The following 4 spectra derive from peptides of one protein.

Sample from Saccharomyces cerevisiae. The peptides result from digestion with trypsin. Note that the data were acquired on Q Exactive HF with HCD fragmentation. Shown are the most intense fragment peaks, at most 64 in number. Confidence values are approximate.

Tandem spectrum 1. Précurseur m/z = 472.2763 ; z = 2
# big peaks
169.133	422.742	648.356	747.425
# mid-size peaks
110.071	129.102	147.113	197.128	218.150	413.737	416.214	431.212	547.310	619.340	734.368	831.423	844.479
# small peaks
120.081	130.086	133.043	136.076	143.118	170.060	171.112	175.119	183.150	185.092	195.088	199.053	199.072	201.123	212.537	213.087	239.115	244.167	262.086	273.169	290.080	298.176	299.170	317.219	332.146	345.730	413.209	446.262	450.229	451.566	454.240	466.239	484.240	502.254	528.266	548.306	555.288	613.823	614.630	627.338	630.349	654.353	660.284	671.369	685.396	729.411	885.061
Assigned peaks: 129.10 y1-H2O, 130.09 y1-NH3, 143.12 internal-VA-CO, 147.11 y1, 169.13 a2, 171.11 internal-VA, 197.13 b2, 201.12 y2-NH3, 218.15 y2, 298.18 internal-PVT, 317.22 y3, 332.15 internal-TTE, 413.74 y8-H2O++, 422.74 y8++, 431.21 internal-VTTE, 446.26 y4, 528.27 internal-PVTTE, 547.31 y5, 627.34 b6, 630.35 y6-H2O, 648.36 y6, 729.41 y7-H2O, 747.43 y7, 844.48 y8
Interpretation: VPVTTEVAK
ID confidence: high, 99%
Could also be: none

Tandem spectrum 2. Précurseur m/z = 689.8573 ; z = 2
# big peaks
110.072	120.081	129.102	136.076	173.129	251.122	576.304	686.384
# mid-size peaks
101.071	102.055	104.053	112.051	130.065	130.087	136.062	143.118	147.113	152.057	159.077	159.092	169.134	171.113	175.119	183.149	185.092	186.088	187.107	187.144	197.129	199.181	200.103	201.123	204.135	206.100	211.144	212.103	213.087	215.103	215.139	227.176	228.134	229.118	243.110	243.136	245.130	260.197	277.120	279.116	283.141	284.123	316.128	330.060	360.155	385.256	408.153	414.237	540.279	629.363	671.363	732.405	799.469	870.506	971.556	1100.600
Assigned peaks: 101.07 imm. Q, 102.06 imm. E, 104.05 imm. M, 120.08 imm. F, 129.10 y1-H2O, 130.09 y1-NH3, 147.11 y1, 251.12 a2, 260.20 y2, 279.12 b2, 629.36 y6, 686.38 y7, 799.47 y8, 870.51 y9, 971.56 y10, 1100.60 y11
Interpretation: MFETAIGPSGQLK
ID confidence: high, 99%
Could also be: none

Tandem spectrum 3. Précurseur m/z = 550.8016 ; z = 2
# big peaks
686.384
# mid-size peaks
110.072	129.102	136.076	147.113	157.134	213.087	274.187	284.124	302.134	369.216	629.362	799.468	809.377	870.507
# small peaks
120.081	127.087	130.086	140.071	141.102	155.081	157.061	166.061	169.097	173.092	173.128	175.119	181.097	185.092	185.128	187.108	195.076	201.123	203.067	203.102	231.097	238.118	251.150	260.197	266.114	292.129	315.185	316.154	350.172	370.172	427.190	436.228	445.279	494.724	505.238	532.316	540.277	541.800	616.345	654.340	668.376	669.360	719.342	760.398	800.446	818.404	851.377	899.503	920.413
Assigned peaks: 127.09 internal-GP-CO, 129.10 y1-H2O, 130.09 y1-NH3, 147.11 y1, 155.08 internal-GP, 157.13 internal-AI-CO, 173.09 internal-TA, 185.09 internal-PS, 185.13 internal-AI, 203.10 a2, 213.09 b2-H2O, 231.10 b2, 260.20 y2, 284.12 b3-H2O, 302.13 b3, 315.19 y6++, 370.17 internal-PSGQ, 445.28 y4, 532.32 y5, 541.80 precursor-H2O++, 629.36 y6, 668.38 y7-H2O, 669.36 y7-NH3, 686.38 y7, 799.47 y8, 870.51 y9
Interpretation: ETAIGPSGQLK
ID confidence: high, 99%
Could also be: none

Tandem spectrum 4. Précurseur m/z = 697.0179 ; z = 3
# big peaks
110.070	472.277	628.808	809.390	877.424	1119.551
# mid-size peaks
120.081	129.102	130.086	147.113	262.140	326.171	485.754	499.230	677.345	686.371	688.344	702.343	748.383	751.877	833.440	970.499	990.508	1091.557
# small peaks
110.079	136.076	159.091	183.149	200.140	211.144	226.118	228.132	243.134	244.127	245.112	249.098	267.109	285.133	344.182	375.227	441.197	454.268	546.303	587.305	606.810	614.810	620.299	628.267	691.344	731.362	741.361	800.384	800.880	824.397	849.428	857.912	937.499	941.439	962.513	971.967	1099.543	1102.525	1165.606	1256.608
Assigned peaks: 110.07 imm. H, 120.08 imm. F, 129.10 y1-H2O, 130.09 y1-NH3, 147.11 y1, 183.15 internal-PL-CO, 211.14 internal-PL, 228.13 y4-NH3++, 243.13 internal-EI, 244.13 y2-H2O, 245.11 y2-NH3, 249.10 internal-EH-H2O, 262.14 y2, 267.11 internal-EH, 285.13 internal-HF, 326.17 internal-DPL, 375.23 y3, 441.20 internal-DPLD, 454.27 y4-H2O, 472.28 y4, 485.75 y8++, 499.23 internal-HFVD, 546.30 b4, 587.31 y5, 620.30 b10-NH3++, 628.81 b10++, 677.35 b5, 686.37 y6, 691.34 precursor-NH3+++, 702.34 b11++, 731.36 b6-NH3, 748.38 b6, 751.88 b12++, 800.38 b13-H2O++, 800.88 b13-NH3++, 809.39 b13++, 833.44 y7, 849.43 a7, 857.91 b14++, 877.42 b7, 962.51 a8, 970.50 y8, 971.97 b16++, 990.51 b8, 1091.56 a9, 1099.54 y9, 1102.53 b9-NH3, 1119.55 b9, 1256.61 b10
Interpretation: REFLMAEIEHFVDPLDK
ID confidence: high, 99%
Could also be: none

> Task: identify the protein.
Glycine--tRNA ligase 1, mitochondrial (GRS1, P38088).

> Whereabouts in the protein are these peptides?
MFETAIGPSGQLK (233-245), ETAIGPSGQLK (235-245), REFLMAEIEHFVDPLDK (296-312), VPVTTEVAK (583-591).

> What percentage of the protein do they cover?
Of the 690 residues in the protein, the peptides cover 39, or 6%.